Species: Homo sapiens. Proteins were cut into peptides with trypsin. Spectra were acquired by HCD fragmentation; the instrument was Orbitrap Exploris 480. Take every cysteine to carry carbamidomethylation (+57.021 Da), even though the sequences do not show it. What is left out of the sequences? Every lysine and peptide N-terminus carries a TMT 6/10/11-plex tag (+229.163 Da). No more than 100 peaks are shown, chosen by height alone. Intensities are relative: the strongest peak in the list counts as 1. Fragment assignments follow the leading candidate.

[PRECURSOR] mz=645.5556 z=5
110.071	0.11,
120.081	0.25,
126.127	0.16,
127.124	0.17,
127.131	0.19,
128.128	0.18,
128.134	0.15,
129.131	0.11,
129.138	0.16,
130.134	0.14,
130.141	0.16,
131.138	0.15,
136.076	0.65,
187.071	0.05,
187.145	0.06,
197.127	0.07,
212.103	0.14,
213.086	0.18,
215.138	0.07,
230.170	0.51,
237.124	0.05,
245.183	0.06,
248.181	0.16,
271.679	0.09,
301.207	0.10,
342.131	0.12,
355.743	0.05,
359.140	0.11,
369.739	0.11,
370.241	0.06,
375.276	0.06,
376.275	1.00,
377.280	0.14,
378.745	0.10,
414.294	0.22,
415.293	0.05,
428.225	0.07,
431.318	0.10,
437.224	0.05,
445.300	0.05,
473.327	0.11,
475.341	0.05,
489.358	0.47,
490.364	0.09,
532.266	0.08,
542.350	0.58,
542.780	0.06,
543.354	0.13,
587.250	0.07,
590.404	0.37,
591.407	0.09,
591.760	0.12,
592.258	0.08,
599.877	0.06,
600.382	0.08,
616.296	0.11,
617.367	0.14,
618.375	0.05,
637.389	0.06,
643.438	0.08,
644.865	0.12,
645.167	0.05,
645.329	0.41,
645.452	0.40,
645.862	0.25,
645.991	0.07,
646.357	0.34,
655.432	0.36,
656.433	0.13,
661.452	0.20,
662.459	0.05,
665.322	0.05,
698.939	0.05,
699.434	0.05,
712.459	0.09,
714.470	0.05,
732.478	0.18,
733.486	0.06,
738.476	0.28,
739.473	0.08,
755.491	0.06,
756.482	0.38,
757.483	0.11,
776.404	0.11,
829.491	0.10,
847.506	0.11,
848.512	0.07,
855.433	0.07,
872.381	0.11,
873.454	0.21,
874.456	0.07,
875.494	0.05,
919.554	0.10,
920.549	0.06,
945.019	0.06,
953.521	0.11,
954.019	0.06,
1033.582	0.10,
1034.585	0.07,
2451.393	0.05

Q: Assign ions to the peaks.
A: 376.275 (y1 +K); 489.358 (y2 +L); 245.183 (y2^2); 590.404 (y3 +T); 661.452 (y4 +A); 732.478 (y5 +A); 847.506 (y6 +D); 301.207 (b1 +A); 414.294 (b2 +I); 542.350 (b3 +Q); 655.432 (b4 +L); 756.482 (b5 +T); 919.554 (b6 +Y); 1033.582 (b7 +N); 953.521 (b13^2); 643.438 (y4-18); 714.470 (y5-18); 829.491 (y6-18); 738.476 (b5-18); 945.019 (b13-17^2); 187.071 (DA internal); 187.145 (LT-28 internal); 197.127 (LT-18 internal); 212.103 (NP internal); 213.086 (PD internal); 215.138 (LT internal); 342.131 (PDE internal); 359.140 (PNM(ox) internal); 587.250 (PNM(ox)ID internal); 873.454 (PDESSK internal); 136.076 (Imm-Y); 230.170 (tag ion); 126.127 (reporter ion); 127.124 (reporter ion); 127.131 (reporter ion); 128.128 (reporter ion); 128.134 (reporter ion); 129.131 (reporter ion); 129.138 (reporter ion); 130.134 (reporter ion); 130.141 (reporter ion); 131.138 (reporter ion); 377.280 (y1 13C); 415.293 (b2 13C); 490.364 (y2 13C); 543.354 (b3 13C); 591.407 (y3 13C); 656.433 (b4 13C); 662.459 (y4 13C); 733.486 (y5 13C); 739.473 (b5-18 13C); 757.483 (b5 13C); 848.512 (y6 13C); 874.456 (PDESSK internal 13C); 920.549 (b6 13C); 954.019 (b13^2 13C); 1034.585 (b7 13C)

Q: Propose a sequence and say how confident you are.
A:
  AIQLTYNPDESSKPNM(ox)IDAATLK: confident

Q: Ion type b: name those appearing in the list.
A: b1, b2, b3, b4, b5, b6, b7 and b13.